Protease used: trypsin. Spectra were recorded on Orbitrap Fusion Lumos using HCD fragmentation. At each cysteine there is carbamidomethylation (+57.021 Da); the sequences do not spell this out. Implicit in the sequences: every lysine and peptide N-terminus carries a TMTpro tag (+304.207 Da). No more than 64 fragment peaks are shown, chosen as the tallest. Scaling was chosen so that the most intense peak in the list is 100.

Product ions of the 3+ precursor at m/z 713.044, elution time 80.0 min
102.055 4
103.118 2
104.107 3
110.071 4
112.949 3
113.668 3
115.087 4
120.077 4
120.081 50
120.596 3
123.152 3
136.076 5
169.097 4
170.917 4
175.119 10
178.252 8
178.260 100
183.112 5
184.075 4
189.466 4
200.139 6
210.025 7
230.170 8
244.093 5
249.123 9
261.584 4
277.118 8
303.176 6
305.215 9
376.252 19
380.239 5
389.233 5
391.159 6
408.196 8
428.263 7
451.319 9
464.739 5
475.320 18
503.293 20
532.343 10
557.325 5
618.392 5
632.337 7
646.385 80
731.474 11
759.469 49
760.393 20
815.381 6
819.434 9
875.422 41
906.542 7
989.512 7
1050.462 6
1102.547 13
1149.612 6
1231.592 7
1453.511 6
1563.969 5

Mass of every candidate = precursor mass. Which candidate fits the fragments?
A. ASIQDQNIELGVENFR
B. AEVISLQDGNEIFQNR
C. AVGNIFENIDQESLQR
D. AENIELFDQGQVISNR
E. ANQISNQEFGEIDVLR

The answer is C, AVGNIFENIDQESLQR. b and y ions with a match: 2 for A, 2 for B, 15 for C, 2 for D and 3 for E.

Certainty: 99%
Marked peaks:
y1 175.119
y2 303.176
y4 503.293
y5 632.337
y6 760.393
y7 875.422
y9 1102.547
y10 1231.592
b1 376.252
b2 475.320
b3 532.343
b4 646.385
b5 759.469
b6 906.542
b8 1149.612
a4 618.392
a5 731.474
int EN 244.093
int FE-CO 249.123
int FE 277.118
int FEN 391.159
imm. E 102.055
imm. F 120.081
tag ion 305.215